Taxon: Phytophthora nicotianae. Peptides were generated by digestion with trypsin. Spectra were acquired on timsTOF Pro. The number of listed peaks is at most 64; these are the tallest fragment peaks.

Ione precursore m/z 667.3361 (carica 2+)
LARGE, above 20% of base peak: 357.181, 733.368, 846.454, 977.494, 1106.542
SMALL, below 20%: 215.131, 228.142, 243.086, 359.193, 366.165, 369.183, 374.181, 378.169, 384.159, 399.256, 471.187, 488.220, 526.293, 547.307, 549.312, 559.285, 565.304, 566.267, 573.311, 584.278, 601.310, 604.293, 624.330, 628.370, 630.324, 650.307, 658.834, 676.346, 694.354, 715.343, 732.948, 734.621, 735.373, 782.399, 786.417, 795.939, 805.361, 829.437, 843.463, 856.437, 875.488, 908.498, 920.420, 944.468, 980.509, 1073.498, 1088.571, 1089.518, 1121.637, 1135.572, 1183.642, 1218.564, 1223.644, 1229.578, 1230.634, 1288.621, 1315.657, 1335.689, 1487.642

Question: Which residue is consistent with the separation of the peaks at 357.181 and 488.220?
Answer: Taking the difference yields 131.039, in agreement with methionine (M), residue mass 131.040.

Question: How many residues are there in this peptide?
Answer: 11 amino acid residues.

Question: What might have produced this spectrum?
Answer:
1. NLEMIGEMQLR | 0.99

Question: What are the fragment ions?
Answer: 733.368 [y6], 846.454 [y7], 977.494 [y8], 1106.542 [y9], 357.181 [b3], 488.220 [b4], 676.346 [y5], 547.307 [y4], 601.310 [b5], 471.187 [b4-NH3], 573.311 [a5], 1089.518 [y9-NH3], 584.278 [b5-NH3], 829.437 [y7-NH3], 658.834 [precursor-NH3^2]

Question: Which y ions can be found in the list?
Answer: y4, y5, y6, y7, y8 and y9.

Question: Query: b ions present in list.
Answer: b3, b4 and b5.

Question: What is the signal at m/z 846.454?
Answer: The peak at m/z 846.454 is the ion y7, which here means the last 7 residues (IGEMQLR), charge 1+.